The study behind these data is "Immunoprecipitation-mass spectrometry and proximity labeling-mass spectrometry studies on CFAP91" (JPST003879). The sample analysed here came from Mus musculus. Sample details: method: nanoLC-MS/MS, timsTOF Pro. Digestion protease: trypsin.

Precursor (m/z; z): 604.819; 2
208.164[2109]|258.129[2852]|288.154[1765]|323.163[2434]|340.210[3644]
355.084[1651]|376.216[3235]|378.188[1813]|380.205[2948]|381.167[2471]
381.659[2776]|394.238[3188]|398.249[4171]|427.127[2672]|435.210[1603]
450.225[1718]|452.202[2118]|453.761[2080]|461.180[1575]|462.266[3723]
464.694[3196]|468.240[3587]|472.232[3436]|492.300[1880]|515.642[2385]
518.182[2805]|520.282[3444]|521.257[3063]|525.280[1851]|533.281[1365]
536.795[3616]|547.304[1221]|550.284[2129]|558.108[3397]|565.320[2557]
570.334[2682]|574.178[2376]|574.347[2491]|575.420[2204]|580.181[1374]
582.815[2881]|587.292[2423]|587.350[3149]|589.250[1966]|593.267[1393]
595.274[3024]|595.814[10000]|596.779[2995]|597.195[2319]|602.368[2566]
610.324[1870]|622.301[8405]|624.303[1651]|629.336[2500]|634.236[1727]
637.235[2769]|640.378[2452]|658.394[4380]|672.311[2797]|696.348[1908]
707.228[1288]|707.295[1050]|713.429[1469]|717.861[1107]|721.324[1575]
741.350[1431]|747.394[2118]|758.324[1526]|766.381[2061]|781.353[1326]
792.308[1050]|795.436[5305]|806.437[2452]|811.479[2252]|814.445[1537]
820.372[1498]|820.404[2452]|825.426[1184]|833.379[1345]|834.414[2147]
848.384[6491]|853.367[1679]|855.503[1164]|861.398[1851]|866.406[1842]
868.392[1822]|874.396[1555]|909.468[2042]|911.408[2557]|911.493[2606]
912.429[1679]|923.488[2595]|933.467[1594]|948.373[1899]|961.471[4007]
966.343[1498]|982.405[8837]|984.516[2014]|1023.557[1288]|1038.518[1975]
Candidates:
#1 [Carbamidomethyl]-LDGAHAPELTK (0.75)
#2 other (0.25)
Neutral mass: 1207.623 Da
Fragment ions: 472.232 = b9-H2O^2, 587.350 = y5, 595.814 = parent-H2O^2, 622.301 = b6, 640.378 = y6-H2O, 795.436 = y7, 848.384 = b8, 923.488 = y9, 961.471 = b9, 1038.518 = y10